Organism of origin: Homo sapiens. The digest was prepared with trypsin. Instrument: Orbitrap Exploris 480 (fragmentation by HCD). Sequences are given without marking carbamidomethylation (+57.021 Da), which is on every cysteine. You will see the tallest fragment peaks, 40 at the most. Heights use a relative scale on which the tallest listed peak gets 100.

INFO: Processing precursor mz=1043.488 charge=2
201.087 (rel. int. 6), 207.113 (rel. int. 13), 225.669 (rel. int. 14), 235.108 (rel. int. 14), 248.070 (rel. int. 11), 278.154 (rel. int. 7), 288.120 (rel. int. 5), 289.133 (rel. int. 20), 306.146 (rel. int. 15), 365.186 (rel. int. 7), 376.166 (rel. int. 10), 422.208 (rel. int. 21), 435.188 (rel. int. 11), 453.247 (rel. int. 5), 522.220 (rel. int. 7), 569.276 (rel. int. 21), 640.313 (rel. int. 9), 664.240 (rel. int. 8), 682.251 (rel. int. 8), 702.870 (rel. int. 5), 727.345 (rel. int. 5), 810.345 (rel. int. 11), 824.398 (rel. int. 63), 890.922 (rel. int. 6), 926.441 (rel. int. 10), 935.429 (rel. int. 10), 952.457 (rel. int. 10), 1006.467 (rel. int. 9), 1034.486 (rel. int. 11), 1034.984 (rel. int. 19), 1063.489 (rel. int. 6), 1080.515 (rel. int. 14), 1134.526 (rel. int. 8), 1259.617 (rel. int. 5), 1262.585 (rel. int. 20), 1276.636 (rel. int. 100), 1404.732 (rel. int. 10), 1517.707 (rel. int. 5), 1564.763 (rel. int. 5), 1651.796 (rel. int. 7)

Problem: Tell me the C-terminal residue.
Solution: It is lysine (K).

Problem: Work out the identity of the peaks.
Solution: 1276.636 [y12], 824.398 [y8], 422.208 [y4], 569.276 [y5], 289.133 [int. CK], 1262.585 [b11], 1034.984 [parent-NH3^2+], 306.146 [b3], 235.108 [b2], 1080.515 [y10], 207.113 [a2], 435.188 [b4], 810.345 [b7], 1034.486 [parent-H2O^2+], 248.070 [int. SC], 926.441 [y17^2+], 1404.732 [y13], 376.166 [int. SCK], 952.457 [y9], 935.429 [y9-NH3], 1006.467 [b9], 640.313 [y6], 1134.526 [b10], 664.240 [b6-H2O], 682.251 [b6], 278.154 [y2], 1651.796 [y15], 365.186 [y3], 522.220 [b5], 1063.489 [y10-NH3], 201.087 [int. AE], 890.922 [y16^2+], 702.870 [y13^2+], 727.345 [y7], 1564.763 [y14], 1517.707 [b14], 1259.617 [y12-NH3], 288.120 [int. AES], 453.247 [int. PVQQ]

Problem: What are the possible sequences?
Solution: SFAESCKPVQQPSAFGSMK
Confidence: secure, 99%